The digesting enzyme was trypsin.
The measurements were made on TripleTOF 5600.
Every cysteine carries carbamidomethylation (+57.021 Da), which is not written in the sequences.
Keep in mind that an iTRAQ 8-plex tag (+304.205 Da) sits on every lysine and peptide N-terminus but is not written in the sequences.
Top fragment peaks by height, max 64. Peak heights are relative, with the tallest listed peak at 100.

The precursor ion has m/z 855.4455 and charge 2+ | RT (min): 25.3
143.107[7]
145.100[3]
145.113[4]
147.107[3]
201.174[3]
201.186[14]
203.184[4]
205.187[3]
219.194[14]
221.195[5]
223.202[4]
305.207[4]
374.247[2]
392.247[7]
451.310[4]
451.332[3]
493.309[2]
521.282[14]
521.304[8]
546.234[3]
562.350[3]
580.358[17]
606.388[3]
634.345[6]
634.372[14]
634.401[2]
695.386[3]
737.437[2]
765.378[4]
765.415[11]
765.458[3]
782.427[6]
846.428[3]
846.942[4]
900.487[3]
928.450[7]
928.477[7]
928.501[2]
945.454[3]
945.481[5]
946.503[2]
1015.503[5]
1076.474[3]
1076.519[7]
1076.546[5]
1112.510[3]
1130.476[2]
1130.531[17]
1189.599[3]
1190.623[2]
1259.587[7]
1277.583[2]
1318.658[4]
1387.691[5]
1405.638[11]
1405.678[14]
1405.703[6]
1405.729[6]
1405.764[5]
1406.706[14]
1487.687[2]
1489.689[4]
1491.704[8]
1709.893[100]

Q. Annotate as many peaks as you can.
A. 451.310 is y1 +K, 580.358 is y2 +E, 695.386 is y3 +D, 782.427 is y4 +S, 945.481 is y5 +Y, 1076.519 is y6 +M, 1189.599 is y7 +I, 1318.658 is y8 +E, 392.247 is b1 +S, 521.282 is b2 +E, 634.372 is b3 +I, 765.415 is b4 +M, 928.477 is b5 +Y, 1015.503 is b6 +S, 1130.531 is b7 +D, 1259.587 is b8 +E, 562.350 is y2-H2O, 765.378 is y4-NH3, 928.450 is y5-NH3, 1112.510 is b7-H2O, 606.388 is a3, 846.428 is precursor-H2O(2+), 846.942 is precursor-NH3(2+), 1709.893 is precursor

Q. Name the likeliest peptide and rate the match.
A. SEIMYSDEK, probability 99%

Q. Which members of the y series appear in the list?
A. y1, y2, y3, y4, y5, y6, y7 and y8.

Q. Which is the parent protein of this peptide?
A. Alpha-1-acid glycoprotein (ORM1, A0ABI7WZE4), residues 171 to 179 (shared; other genes: 1).

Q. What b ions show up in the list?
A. b1, b2, b3, b4, b5, b6, b7 and b8.

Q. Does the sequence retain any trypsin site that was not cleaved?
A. No missed sites.